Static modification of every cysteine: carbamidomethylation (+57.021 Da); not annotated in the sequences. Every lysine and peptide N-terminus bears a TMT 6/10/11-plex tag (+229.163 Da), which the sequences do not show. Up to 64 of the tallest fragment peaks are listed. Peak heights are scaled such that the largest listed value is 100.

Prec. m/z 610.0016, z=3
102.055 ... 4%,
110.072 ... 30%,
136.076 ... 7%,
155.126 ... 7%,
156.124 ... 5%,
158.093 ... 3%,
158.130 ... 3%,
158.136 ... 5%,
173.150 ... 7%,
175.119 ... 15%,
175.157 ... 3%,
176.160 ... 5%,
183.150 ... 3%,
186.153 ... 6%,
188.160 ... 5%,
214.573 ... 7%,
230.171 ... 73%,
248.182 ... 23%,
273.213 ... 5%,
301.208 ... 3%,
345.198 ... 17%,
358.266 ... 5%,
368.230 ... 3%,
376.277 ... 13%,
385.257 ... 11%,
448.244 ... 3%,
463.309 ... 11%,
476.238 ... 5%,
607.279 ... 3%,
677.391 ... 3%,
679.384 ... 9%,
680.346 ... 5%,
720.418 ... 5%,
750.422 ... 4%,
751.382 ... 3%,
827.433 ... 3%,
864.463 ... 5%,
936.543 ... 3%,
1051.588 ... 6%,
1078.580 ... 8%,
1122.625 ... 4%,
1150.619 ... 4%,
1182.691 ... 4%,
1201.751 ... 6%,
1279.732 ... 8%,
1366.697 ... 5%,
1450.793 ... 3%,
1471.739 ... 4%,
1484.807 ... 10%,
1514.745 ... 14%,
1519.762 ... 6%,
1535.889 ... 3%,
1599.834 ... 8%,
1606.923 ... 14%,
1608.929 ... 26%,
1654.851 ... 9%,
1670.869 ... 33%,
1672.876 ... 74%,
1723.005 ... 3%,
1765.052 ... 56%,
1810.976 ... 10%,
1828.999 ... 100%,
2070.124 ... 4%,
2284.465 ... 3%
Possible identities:
#1 DMMKNASESK: 0.90
Chemical formula: C68[13C]12H137N16[15N]3O24S2
Precursor error: -0.5 ppm
Intensity explained: 21%
Protein: U3 small nucleolar RNA-associated protein 18 homolog (UTP18, Q9Y5J1)
Order not shown by the fragments: S7-E8
Explained peaks:
102.055 ... 4% = immonium E,
110.072 ... 30% = n/a,
136.076 ... 7% = n/a,
155.126 ... 7% = n/a,
156.124 ... 5% = n/a,
158.093 ... 3% = n/a,
158.130 ... 3% = n/a,
158.136 ... 5% = n/a,
173.150 ... 7% = n/a,
175.119 ... 15% = n/a,
175.157 ... 3% = n/a,
176.160 ... 5% = n/a,
183.150 ... 3% = n/a,
186.153 ... 6% = n/a,
188.160 ... 5% = n/a,
214.573 ... 7% = n/a,
230.171 ... 73% = tag ion,
248.182 ... 23% = n/a,
273.213 ... 5% = n/a,
301.208 ... 3% = n/a,
345.198 ... 17% = b1,
358.266 ... 5% = y1-H2O,
368.230 ... 3% = n/a,
376.277 ... 13% = y1,
385.257 ... 11% = n/a,
448.244 ... 3% = a2,
463.309 ... 11% = y2,
476.238 ... 5% = b2,
607.279 ... 3% = b3,
677.391 ... 3% = n/a,
679.384 ... 9% = y4,
680.346 ... 5% = n/a,
720.418 ... 5% = n/a,
750.422 ... 4% = y5,
751.382 ... 3% = n/a,
827.433 ... 3% = n/a,
864.463 ... 5% = y6,
936.543 ... 3% = n/a,
1051.588 ... 6% = n/a,
1078.580 ... 8% = b5,
1122.625 ... 4% = n/a,
1150.619 ... 4% = n/a,
1182.691 ... 4% = n/a,
1201.751 ... 6% = n/a,
1279.732 ... 8% = n/a,
1366.697 ... 5% = n/a,
1450.793 ... 3% = n/a,
1471.739 ... 4% = n/a,
1484.807 ... 10% = n/a,
1514.745 ... 14% = n/a,
1519.762 ... 6% = n/a,
1535.889 ... 3% = n/a,
1599.834 ... 8% = n/a,
1606.923 ... 14% = n/a,
1608.929 ... 26% = n/a,
1654.851 ... 9% = n/a,
1670.869 ... 33% = n/a,
1672.876 ... 74% = n/a,
1723.005 ... 3% = n/a,
1765.052 ... 56% = n/a,
1810.976 ... 10% = n/a,
1828.999 ... 100% = n/a,
2070.124 ... 4% = n/a,
2284.465 ... 3% = n/a

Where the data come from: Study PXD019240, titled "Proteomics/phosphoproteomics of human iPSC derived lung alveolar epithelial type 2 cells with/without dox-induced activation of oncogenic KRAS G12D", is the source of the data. Derived from Homo sapiens. Sample details: strain: iPSC line with NKX2-1 GFP and SFTPC tdTomato reporters; material: iPSC-derived alveolar epithelial type 2 cells; genotype: doxycycline-inducible KRAS G12D in AAVS1; extract: whole proteome; tmt mix: doxycycline vs vehicle. The digestion used trypsin. MS used: Q Exactive HF-X. Peaks come from MaxQuant's processed lists, in which most multiply charged fragments are given as 1+.